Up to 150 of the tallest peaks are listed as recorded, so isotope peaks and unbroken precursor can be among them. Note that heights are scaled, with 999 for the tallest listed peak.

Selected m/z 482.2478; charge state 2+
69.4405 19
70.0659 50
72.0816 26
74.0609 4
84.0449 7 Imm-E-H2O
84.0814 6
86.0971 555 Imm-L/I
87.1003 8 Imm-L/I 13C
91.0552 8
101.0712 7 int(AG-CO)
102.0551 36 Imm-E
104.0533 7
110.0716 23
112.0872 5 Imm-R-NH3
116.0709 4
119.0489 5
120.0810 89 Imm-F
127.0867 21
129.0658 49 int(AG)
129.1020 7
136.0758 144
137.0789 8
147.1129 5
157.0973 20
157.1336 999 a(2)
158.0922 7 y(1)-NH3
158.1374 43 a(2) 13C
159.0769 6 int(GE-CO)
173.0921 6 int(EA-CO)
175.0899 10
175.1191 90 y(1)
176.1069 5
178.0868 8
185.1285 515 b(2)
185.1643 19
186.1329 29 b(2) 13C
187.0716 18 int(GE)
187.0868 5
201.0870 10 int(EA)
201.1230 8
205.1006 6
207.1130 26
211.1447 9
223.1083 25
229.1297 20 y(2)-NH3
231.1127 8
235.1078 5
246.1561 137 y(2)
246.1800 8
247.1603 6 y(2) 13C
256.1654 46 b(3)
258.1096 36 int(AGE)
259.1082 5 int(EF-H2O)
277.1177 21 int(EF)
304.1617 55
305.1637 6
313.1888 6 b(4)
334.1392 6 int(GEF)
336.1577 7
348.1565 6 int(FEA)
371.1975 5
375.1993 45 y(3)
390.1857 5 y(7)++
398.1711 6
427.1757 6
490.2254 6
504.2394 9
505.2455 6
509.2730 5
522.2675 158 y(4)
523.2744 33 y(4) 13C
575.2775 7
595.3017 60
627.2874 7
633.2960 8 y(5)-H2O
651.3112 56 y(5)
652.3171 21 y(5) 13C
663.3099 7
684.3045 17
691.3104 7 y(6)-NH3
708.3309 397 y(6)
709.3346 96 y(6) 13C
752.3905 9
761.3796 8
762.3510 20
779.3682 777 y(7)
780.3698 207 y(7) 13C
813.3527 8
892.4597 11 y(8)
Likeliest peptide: ALAGEFEAR
Reliability: secure, 99%
Modifications: none | Calculated mass: 962.4821 Da | Intensity explained: 86% | Backbone bonds with an ion: 8 of 8 | Stretches of unproven order: none
Probably mixed in: YSFTMEGHADER/3 at m/z 481.54, with y(2) 304.16, b(3) 398.17, y(4) 490.23, y(5) 627.29, y(6) 684.30, y(7) 813.35

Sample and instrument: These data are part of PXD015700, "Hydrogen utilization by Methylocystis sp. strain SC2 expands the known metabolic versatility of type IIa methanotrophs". The sample originates from Methylocystis hydrogenophila. Digestion was done with trypsin. MS instrument: Q Exactive.